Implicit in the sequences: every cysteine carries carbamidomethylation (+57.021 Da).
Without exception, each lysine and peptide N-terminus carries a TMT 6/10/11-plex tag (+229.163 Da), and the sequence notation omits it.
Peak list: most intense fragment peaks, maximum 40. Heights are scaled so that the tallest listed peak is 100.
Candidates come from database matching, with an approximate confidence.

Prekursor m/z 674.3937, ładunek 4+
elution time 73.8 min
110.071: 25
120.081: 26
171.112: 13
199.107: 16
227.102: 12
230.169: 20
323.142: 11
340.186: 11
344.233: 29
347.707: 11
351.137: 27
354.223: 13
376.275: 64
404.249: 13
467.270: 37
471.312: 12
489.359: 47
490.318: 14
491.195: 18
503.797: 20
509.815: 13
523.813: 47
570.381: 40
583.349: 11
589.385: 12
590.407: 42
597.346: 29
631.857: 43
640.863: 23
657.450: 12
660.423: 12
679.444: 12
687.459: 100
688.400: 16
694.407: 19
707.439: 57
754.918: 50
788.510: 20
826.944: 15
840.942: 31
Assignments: 110.071 = imm H | 120.081 = imm F | 171.112 = internal-AV | 199.107 = internal-TP | 227.102 = internal-PE | 230.169 = tag ion | 340.186 = internal-PEL | 344.233 = y4++ | 354.223 = b5++ | 376.275 = y1 | 467.270 = b7++ | 471.312 = b3 | 489.359 = y2 | 523.813 = b8++ | 570.381 = b4 | 590.407 = y3 | 597.346 = b9++ | 631.857 = b10-H2O++ | 640.863 = b10++ | 679.444 = a5 | 687.459 = y4 | 688.400 = b11-H2O++ | 707.439 = b5 | 754.918 = b12++ | 788.510 = y5 | 840.942 = b14++
Rank 1: GIAVHPELFSIDN[Deamidated]GLLTPTLK (prob. 95%)
Modifications: deamidation on N13
Calculated mass: 2693.5409 Da
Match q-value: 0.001
Organism: Mus musculus
Residues whose order the peaks leave open: G1-A3, P6-E7, I11-D12, N13-G14

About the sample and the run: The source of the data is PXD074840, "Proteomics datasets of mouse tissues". Source species: Mus musculus. The sample: strain: C57BL/6N; sex: male and female mixed in TMT set. Digestion protease: trypsin. Spectra were recorded on Orbitrap Exploris 240 using HCD fragmentation.